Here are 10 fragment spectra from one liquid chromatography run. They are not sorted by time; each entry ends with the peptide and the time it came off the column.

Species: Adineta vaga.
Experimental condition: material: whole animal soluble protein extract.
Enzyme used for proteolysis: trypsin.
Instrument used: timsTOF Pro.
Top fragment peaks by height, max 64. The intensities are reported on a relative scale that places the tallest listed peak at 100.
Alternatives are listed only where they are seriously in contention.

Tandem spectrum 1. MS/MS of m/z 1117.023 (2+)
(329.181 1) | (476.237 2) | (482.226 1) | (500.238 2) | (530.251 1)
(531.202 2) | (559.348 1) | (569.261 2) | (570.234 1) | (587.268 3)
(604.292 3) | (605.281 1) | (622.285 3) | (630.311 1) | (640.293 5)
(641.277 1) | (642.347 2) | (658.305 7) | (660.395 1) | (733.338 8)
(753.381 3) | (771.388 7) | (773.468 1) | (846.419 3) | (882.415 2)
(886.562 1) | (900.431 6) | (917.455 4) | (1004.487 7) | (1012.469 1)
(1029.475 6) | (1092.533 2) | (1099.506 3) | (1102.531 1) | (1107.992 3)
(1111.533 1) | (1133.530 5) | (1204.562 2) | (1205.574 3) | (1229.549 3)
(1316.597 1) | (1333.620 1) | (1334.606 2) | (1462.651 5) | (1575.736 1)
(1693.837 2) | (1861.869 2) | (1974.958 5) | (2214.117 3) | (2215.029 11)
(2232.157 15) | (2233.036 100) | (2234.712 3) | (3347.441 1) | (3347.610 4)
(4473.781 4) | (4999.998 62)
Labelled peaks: 476.237 y4+, 604.292 y5+ +Q, 733.338 y6+ +E, 846.419 y7+ +L, 917.455 y8+ +A, 1004.487 y9+ +S, 1133.530 y10+ +E, 1204.562 y11+ +A, 1333.620 y12+ +E, 1462.651 y13+ +E, 1575.736 y14+ +L, 1861.869 y17+ +QSA, 1974.958 y18+ +L, 500.238 b4+, 587.268 b5+ +S, 658.305 b6+ +A, 771.388 b7+ +L, 900.431 b8+ +E, 1029.475 b9+ +E, 1229.549 b11+ +AE, 1316.597 b12+ +S, 329.181 y3-H2O+, 482.226 b4-H2O+, 569.261 b5-H2O+, 570.234 b5-NH3+, 640.293 b6-H2O+, 641.277 b6-NH3+, 753.381 b7-H2O+, 882.415 b8-H2O+, 630.311 a6+, 2233.036 prec+, 1205.574 y11+ M+1
Peptide matches:
1) EELQSALEEAESALEQEEAK	0.99
Probably mixed in: SQDAEVGDGTTSVVLLTGEILK (2+), giving 531.202 b5+, 559.348 y5+, 660.395 y6+, 886.562 y8+
Eluted at 86.6 min

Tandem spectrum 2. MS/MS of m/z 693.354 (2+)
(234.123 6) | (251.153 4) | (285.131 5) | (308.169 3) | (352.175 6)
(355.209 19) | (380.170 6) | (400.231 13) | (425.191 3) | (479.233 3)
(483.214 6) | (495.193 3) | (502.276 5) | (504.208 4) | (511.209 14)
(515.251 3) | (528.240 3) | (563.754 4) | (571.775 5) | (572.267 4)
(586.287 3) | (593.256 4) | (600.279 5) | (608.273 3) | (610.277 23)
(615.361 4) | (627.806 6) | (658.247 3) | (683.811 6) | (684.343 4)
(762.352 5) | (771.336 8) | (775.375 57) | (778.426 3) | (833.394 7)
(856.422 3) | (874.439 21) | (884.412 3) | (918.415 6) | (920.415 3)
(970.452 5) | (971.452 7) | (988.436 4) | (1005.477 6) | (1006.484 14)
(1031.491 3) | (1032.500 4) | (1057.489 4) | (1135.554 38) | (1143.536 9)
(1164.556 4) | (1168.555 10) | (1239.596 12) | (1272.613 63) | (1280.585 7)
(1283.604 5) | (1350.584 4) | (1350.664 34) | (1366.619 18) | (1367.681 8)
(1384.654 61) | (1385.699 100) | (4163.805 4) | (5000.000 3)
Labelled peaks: 355.209 y3+ +HAK, 502.276 y4+ +F, 615.361 y5+ +L, 778.426 y6+ +Y, 1135.554 y10+, 1272.613 y11+ +H, 251.153 b2+ +LH, 308.169 b3+ +G, 479.233 b5+ +GN, 608.273 b6+ +E, 771.336 b7+ +Y, 884.412 b8+ +L, 1031.491 b9+ +F, 1168.555 b10+ +H, 1239.596 b11+ +A, 627.806 y11-H2O++, 684.343 prec-H2O++, 1385.699 prec+, 1032.500 b9+ M+1
Peptide matches:
1) LHGGNEYLFHAK	0.99
Probably mixed in: NAGHMVPYDQPR (2+), giving 380.170 b4+, 400.231 y3+, 511.209 b5+, 610.277 b6+, 775.375 y6+, 874.439 y7+, 1005.477 y8+
Eluted at 18.6 min

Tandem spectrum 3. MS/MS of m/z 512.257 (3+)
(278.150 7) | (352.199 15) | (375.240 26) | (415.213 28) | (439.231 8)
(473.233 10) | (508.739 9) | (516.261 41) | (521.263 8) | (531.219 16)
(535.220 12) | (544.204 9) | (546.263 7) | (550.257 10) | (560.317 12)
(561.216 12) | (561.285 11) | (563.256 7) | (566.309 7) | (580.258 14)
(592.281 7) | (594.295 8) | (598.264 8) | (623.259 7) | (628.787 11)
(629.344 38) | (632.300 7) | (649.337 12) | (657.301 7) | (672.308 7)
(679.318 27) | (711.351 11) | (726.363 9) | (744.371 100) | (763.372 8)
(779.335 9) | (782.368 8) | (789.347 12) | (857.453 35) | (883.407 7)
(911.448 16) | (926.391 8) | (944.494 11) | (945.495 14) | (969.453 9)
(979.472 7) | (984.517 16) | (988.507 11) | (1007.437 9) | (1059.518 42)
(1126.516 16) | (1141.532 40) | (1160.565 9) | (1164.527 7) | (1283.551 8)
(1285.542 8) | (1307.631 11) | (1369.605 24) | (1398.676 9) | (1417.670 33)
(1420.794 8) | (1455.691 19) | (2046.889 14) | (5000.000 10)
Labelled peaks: 278.150 y2+ +MK, 415.213 y3+ +H, 516.261 y4+ +T, 629.344 y5+ +I, 744.371 y6+ +D, 857.453 y7+ +L, 944.494 y8+ +S, 1059.518 y9+ +D, 1160.565 y10+ +T, 1307.631 y11+ +F, 726.363 y6-H2O+, 1417.670 y12-H2O+, 352.199 int. ITH
Peptide matches:
1) VQFTDSLDITHMK	0.99
Eluted at 56.4 min

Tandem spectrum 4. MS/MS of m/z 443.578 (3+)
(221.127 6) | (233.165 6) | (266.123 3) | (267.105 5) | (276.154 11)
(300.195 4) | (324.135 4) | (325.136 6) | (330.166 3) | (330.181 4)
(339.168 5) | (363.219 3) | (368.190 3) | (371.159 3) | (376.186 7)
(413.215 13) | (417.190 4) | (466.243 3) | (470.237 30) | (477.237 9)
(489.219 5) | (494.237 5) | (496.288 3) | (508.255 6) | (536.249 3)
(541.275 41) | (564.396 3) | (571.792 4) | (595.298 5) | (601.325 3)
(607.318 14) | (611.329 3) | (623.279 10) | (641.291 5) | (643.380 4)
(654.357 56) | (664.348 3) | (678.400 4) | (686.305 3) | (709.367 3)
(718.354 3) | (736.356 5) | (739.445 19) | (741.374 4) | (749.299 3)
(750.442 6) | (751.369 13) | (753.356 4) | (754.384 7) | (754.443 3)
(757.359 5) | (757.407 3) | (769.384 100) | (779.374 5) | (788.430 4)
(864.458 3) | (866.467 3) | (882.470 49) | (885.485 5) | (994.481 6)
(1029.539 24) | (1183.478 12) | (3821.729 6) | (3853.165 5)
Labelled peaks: 276.154 y2+ +EK, 413.215 y3+ +H, 470.237 y4+ +G, 541.275 y5+ +A, 654.357 y6+ +L, 769.384 y7+ +D, 882.470 y8+ +I, 1029.539 y9+ +F, 300.195 b3+ +VVT, 751.369 y7-H2O+, 864.458 y8-H2O+, 376.186 int. FID, 477.237 int. TFID
Peptide matches:
1) VVTFIDLAGHEK	0.99
Eluted at 49.0 min

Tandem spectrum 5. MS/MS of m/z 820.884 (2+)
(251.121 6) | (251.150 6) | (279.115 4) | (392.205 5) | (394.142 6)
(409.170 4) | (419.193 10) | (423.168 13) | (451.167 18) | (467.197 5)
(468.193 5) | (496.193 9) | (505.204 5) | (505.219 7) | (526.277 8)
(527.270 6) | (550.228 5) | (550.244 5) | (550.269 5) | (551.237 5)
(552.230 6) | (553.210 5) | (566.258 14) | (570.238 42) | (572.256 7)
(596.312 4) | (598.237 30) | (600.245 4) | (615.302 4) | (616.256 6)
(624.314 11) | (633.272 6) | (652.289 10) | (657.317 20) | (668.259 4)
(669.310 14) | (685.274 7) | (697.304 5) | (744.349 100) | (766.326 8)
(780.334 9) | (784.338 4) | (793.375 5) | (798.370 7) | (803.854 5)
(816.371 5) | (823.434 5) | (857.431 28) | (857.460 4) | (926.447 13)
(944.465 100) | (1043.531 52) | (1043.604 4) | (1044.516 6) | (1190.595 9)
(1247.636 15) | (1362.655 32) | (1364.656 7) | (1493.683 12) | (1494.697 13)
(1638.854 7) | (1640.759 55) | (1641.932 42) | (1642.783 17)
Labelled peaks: 526.277 y4+, 657.317 y5+ +M, 744.349 y6+ +S, 857.431 y7+ +I, 944.465 y8+ +S, 1043.531 y9+ +V, 1190.595 y10+ +F, 1247.636 y11+ +G, 624.314 y11++, 1362.655 y12+ +D, 1493.683 y13+ +M, 279.115 b2+ +FM, 394.142 b3+ +D, 451.167 b4+ +G, 598.237 b5+ +F, 697.304 b6+ +V, 784.338 b7+ +S, 926.447 y8-H2O+, 615.302 y11-H2O++, 766.326 b7-H2O+, 251.121 a2+, 423.168 a4+, 570.238 a5+, 669.310 a6+, 1640.759 prec+, 419.193 int. DGFV, 1494.697 y13+ M+1
Peptide matches:
1) FMDGFVSISMNQHK	0.99
Eluted at 59.9 min

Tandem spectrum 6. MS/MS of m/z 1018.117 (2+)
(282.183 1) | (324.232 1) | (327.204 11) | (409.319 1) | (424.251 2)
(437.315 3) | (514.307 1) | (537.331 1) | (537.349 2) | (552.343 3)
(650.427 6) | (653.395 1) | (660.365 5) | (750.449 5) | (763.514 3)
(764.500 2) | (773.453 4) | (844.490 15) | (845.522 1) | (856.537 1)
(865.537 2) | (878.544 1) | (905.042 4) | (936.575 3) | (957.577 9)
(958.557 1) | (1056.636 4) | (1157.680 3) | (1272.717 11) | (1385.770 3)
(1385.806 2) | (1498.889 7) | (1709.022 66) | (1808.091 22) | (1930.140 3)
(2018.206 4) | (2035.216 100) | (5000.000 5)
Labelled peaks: 660.365 y5+, 773.453 y6+ +I, 844.490 y7+ +A, 957.577 y8+ +I, 1056.636 y9+ +V, 1157.680 y10+ +T, 1272.717 y11+ +D, 1385.806 y12+ +L, 1498.889 y13+ +L, 1709.022 y15+ +PL, 1808.091 y16+ +V, 327.204 b3+ +NIV, 424.251 b4+ +P, 537.331 b5+ +L, 650.427 b6+ +L, 763.514 b7+ +L, 878.544 b8+ +D, 514.307 y4-NH3+, 2035.216 prec+, 437.315 int. PLLL, 552.343 int. PLLLD
Peptide matches:
1) NIVPLLLDTVIAIEDKLR	0.99
Eluted at 100.0 min

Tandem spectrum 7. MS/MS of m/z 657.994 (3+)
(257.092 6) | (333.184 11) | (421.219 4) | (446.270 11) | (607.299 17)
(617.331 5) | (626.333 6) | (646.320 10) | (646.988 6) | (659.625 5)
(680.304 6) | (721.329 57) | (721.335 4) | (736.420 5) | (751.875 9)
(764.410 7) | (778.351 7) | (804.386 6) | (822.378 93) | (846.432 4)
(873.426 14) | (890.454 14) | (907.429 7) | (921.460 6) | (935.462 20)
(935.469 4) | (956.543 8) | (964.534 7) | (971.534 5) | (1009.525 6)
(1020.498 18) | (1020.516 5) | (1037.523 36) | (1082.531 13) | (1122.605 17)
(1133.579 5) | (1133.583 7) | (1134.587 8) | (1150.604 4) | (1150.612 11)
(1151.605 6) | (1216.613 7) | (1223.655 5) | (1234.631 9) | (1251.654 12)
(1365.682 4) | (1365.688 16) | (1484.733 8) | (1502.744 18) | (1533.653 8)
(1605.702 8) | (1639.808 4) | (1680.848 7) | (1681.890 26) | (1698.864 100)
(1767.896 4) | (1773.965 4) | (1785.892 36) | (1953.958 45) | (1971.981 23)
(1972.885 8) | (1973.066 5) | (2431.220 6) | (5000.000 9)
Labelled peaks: 446.270 y4+, 721.329 y6+ +C(cam)D, 822.378 y7+ +T, 935.462 y8+ +L, 1082.531 y9+ +F, 1365.682 y12+ +PSV, 1502.744 y13+ +H, 751.875 y13++, 1698.864 y15+ +PV, 1785.892 y16+ +S, 607.299 b5+, 890.454 b8+ +PSV, 1037.523 b9+ +F, 1150.604 b10+ +L, 1251.654 b11+ +T, 626.333 b11++, 1639.808 b14+ +C(cam)DI, 1484.733 y13-H2O+, 1680.848 y15-H2O+, 1767.896 y16-H2O+, 1009.525 a9+, 1122.605 a10+, 1223.655 a11+, 1971.981 prec+, 421.219 int. SPVH
Peptide matches:
1) WSPVHPSVFLTC(cam)DITGR	0.99
Eluted at 67.8 min

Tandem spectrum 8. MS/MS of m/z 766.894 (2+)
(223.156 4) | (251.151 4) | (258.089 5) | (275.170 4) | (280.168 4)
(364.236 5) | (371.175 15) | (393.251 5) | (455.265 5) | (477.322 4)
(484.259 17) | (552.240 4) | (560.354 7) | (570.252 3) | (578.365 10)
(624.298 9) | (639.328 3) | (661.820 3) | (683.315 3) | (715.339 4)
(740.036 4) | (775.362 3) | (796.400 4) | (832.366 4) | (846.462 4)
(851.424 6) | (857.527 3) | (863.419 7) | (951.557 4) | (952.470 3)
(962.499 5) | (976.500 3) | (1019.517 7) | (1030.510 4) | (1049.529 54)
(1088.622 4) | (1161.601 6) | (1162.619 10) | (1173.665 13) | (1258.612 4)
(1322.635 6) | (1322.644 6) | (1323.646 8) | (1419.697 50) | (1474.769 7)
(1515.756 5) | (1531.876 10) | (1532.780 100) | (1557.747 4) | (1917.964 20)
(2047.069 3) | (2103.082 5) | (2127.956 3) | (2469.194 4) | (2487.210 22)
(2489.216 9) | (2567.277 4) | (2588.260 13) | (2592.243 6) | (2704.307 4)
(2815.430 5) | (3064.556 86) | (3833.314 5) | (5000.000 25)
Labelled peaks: 275.170 y2+ +QK, 624.298 y5+ +SFD, 851.424 y7+ +NI, 952.470 y8+ +T, 1049.529 y9+ +P, 1162.619 y10+ +L, 1322.644 y11+ +C(cam), 661.820 y11++, 1419.697 y12+ +P, 371.175 b3+ +LPC(cam), 484.259 b4+ +L, 796.400 b7+ +PTN, 1258.612 b11+, 1532.780 prec+, 683.315 int. PC(cam)LPTN, 1323.646 y11+ M+1
Peptide matches:
1) LPC(cam)LPTNISFDQK	0.99
Eluted at 67.4 min

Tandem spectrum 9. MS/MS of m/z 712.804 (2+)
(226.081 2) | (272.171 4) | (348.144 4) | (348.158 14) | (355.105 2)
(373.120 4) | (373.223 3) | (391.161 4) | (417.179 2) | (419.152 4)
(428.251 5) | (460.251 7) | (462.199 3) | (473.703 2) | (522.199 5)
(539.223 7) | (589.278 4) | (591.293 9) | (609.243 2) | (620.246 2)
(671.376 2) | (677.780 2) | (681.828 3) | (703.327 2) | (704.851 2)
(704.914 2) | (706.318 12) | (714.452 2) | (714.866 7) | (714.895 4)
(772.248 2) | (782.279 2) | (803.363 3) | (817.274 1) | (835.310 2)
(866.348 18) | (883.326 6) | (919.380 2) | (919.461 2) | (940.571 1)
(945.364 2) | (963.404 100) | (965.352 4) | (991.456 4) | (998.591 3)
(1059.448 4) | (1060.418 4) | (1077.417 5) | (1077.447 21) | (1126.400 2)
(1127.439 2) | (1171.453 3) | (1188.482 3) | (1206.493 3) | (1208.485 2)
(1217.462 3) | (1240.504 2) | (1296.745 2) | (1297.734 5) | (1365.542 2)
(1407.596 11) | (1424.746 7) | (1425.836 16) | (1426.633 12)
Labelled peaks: 272.171 y2+ +PR, 373.223 y3+ +T, 460.251 y4+ +S, 591.293 y5+ +M, 706.318 y6+ +D, 866.348 y7+ +C(cam), 963.404 y8+ +P, 1077.447 y9+ +N, 539.223 y9++, 1206.493 y10+ +E, 348.158 b3+ +AFE, 462.199 b4+ +N, 965.352 b8+, 1059.448 y9-H2O+, 1060.418 y9-NH3+, 1188.482 y10-H2O+, 817.274 b7-NH3+, 373.120 int. PC(cam)D, 391.161 int. FEN, 417.179 int. MSTP
Peptide matches:
1) AFENPC(cam)DMSTPR	0.99
Eluted at 35.4 min

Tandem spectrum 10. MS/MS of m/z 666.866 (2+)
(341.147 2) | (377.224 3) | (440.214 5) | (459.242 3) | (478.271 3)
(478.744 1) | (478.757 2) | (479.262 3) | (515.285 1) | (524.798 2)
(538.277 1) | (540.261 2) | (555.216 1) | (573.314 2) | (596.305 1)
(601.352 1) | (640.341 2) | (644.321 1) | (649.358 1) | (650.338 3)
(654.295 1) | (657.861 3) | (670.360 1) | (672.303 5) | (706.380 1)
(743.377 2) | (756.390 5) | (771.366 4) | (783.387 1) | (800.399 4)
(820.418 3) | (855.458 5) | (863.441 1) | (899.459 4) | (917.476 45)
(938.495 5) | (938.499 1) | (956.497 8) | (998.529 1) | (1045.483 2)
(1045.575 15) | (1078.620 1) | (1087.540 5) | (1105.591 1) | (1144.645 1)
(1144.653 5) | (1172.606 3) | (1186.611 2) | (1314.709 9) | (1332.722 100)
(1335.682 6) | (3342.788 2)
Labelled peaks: 377.224 y3+ +MVK, 478.271 y4+ +T, 706.380 y6+ +EV, 820.418 y7+ +N, 917.476 y8+ +P, 459.242 y8++, 1045.575 y9+ +K, 1144.645 y10+ +V, 756.390 b7+, 855.458 b8+ +V, 956.497 b9+ +T, 478.757 b9++, 1087.540 b10+ +M, 1186.611 b11+ +V, 899.459 y8-H2O+, 938.495 b9-H2O+, 657.861 prec-H2O++, 1332.722 prec+, 341.147 int. PNE, 440.214 int. PNEV, 672.303 int. PNEVTM, 479.262 b9++ M+1
Peptide matches:
1) STVKPNEVTMVK	0.99
Eluted at 19.0 min